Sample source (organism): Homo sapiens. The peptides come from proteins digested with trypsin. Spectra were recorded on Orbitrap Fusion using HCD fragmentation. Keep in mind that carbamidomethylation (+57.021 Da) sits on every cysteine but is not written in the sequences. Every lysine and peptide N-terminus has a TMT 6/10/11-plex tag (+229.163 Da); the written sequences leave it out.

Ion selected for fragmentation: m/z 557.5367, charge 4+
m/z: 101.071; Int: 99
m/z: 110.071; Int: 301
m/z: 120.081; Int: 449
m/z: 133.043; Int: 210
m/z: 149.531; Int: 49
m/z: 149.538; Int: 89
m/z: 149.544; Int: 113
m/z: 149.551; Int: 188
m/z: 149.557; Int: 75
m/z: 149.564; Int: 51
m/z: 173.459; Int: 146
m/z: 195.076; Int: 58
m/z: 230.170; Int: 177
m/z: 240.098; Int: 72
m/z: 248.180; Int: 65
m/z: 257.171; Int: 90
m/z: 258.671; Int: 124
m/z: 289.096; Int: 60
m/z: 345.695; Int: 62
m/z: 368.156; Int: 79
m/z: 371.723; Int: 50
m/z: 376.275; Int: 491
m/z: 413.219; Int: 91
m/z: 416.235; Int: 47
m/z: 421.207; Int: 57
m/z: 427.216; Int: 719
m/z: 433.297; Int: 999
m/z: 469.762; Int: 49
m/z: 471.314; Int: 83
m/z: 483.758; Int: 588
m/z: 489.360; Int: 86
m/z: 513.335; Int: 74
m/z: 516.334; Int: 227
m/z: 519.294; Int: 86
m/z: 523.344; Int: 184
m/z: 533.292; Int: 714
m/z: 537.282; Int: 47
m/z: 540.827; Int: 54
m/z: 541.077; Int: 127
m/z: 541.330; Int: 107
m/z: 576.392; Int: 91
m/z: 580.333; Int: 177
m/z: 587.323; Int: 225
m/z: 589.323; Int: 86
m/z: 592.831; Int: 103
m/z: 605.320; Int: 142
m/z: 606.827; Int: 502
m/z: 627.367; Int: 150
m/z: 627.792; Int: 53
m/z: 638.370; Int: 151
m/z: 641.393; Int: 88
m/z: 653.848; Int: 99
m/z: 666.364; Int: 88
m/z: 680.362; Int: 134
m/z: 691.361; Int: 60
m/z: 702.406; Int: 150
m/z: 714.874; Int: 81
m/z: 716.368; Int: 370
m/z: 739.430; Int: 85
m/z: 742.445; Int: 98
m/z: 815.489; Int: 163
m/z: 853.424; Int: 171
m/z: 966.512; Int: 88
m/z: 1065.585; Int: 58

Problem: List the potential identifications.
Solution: {"LEDEHLVFFCQM[Oxidation]GK": 0.99}

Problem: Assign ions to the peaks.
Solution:
ion	m/z
Q immonium	101.07
H immonium	110.07
F immonium	120.08
C(cam) immonium	133.04
whole tag	230.17
int CQ	289.10
y1+	376.28
b5++	427.22
y2+	433.30
b6++	483.76
y3-CH4SO+	516.33
b7++	533.29
y3+	580.33
b3+	587.32
b8++	606.83
b9++	680.36
y4-NH3+	691.36
b4+	716.37
b5+	853.42
b6+	966.51
b7+	1065.59

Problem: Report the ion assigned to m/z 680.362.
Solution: m/z: 680.362 | Ion: b9++ | Description: the first 9 residues (LEDEHLVFF), charge 2+

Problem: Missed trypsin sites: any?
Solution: None.

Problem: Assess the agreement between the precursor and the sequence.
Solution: That is an error of -1.9 ppm, since the calculated m/z is 557.5377.

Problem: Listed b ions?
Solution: b3, b4, b5, b6, b7, b8 and b9.